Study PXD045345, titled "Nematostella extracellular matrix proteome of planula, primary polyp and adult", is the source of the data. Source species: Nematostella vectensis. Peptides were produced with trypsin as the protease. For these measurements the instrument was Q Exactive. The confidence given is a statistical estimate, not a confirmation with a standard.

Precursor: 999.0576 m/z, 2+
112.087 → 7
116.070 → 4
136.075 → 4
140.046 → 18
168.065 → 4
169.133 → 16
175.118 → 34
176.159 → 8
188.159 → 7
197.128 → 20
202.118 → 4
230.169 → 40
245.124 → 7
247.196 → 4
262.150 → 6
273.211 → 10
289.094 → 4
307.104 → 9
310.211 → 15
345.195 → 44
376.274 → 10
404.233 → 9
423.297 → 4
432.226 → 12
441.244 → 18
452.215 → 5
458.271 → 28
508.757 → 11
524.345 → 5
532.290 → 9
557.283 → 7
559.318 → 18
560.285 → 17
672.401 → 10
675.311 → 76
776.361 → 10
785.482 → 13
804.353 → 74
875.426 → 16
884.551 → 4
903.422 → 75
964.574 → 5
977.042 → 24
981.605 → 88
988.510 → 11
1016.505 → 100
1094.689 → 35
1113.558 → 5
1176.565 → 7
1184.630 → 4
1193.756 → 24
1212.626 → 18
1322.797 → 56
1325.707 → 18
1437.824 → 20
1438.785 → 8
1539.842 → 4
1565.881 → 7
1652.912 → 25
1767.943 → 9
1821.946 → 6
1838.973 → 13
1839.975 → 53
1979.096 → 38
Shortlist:
  (+229.16)-DSQDEVLPVLITPVSR	99%
Molecular formula: C85[13C]4H150N21[15N]O29; Monoisotopic mass: 1996.1044 Da; Matched intensity: 80%; Cleavages seen: 14 of 15; Protein: G-protein coupled receptors family 1 profile domain-containing protein (NEMVEDRAFT_v1g244471, A7SDA7); Location: 693-708; Taxon: Nematostella vectensis; Observed mass: 1996.101 Da; Order taken from the database: P13-V14
What each peak is:
112.087 → 7 imm. R-17
116.070 → 4 ?
136.075 → 4 ?
140.046 → 18 ?
168.065 → 4 ?
169.133 → 16 int. PV-28
175.118 → 34 y1
176.159 → 8 ?
188.159 → 7 ?
197.128 → 20 int. PV
202.118 → 4 ?
230.169 → 40 tag ion
245.124 → 7 y2-17
247.196 → 4 ?
262.150 → 6 y2
273.211 → 10 ?
289.094 → 4 ?
307.104 → 9 ?
310.211 → 15 int. VLP
345.195 → 44 b1
376.274 → 10 ?
404.233 → 9 a2
423.297 → 4 int. LPVL
432.226 → 12 b2
441.244 → 18 y4-17
452.215 → 5 ?
458.271 → 28 y4
508.757 → 11 ?
524.345 → 5 int. PVLIT
532.290 → 9 a3
557.283 → 7 ?
559.318 → 18 y5
560.285 → 17 b3
672.401 → 10 y6
675.311 → 76 b4
776.361 → 10 a5
785.482 → 13 y7
804.353 → 74 b5
875.426 → 16 a6
884.551 → 4 y8
903.422 → 75 b6
964.574 → 5 y9-17
977.042 → 24 ?
981.605 → 88 y9
988.510 → 11 a7
1016.505 → 100 b7
1094.689 → 35 y10
1113.558 → 5 b8
1176.565 → 7 ?
1184.630 → 4 a9
1193.756 → 24 y11
1212.626 → 18 b9
1322.797 → 56 y12
1325.707 → 18 b10
1437.824 → 20 y13
1438.785 → 8 b11
1539.842 → 4 b12
1565.881 → 7 y14
1652.912 → 25 y15
1767.943 → 9 ?
1821.946 → 6 ?
1838.973 → 13 ?
1839.975 → 53 ?
1979.096 → 38 ?